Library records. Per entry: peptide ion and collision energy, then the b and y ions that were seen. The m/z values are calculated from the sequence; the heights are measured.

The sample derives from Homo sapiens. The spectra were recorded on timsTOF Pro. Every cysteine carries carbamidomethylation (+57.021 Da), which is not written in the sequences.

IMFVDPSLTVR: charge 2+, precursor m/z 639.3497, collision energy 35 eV
245.132 | 36 = b2
274.187 | 12 = y2
375.235 | 14 = y3
392.200 | 135 = b3
488.319 | 25 = y4
491.269 | 20 = b4
575.351 | 53 = y5
606.296 | 34 = b5
672.404 | 999 = y6
703.348 | 3 = b6
787.431 | 484 = y7
790.380 | 5 = b7
886.499 | 325 = y8
903.464 | 2 = b8
1004.512 | 3 = b9
1033.568 | 383 = y9
1164.608 | 62 = y10

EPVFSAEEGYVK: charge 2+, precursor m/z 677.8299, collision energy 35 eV
466.266 | 222 = y4
473.239 | 239 = b4
595.309 | 628 = y5
724.351 | 359 = y6
795.388 | 640 = y7
882.420 | 837 = y8
1029.489 | 999 = y9
1128.557 | 226 = y10

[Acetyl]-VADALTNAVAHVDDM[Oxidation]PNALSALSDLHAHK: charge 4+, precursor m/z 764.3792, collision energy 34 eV
284.172 | 486 = y2
460.751 | 673 = y8++
539.786 | 746 = y10++
596.328 | 653 = y11++
605.352 | 240 = y5
737.394 | 999 = y14++
807.411 | 613 = y7
897.468 | 60 = b9
920.495 | 280 = y8
991.532 | 746 = y9
1078.564 | 926 = y10

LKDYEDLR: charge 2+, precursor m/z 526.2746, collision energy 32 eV
242.186 | 243 = b2
288.203 | 320 = y2
357.213 | 347 = b3
403.230 | 218 = y3
532.273 | 209 = y4
649.319 | 209 = b5
695.336 | 852 = y5
764.346 | 267 = b6
810.363 | 999 = y6
938.458 | 449 = y7

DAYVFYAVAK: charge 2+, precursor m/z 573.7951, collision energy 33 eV
218.150 | 79 = y2
317.218 | 92 = y3
350.135 | 261 = b3
388.255 | 122 = y4
449.203 | 74 = b4
551.319 | 205 = y5
596.271 | 106 = b5
698.387 | 999 = y6
797.456 | 399 = y7
830.372 | 95 = b7
960.519 | 192 = y8

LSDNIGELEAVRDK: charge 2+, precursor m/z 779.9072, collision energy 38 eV
201.123 | 631 = b2
316.150 | 542 = b3
588.346 | 372 = y5
717.389 | 380 = y6
729.341 | 217 = b7
830.473 | 999 = y7
1016.537 | 318 = y9
1129.621 | 426 = y10

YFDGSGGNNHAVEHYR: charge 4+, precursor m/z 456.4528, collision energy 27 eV
338.182 | 810 = y2
475.241 | 515 = y3
604.284 | 848 = y4
627.292 | 659 = y11++
699.319 | 999 = y13++
703.352 | 538 = y5
756.832 | 507 = y14++
774.389 | 605 = y6
911.448 | 454 = y7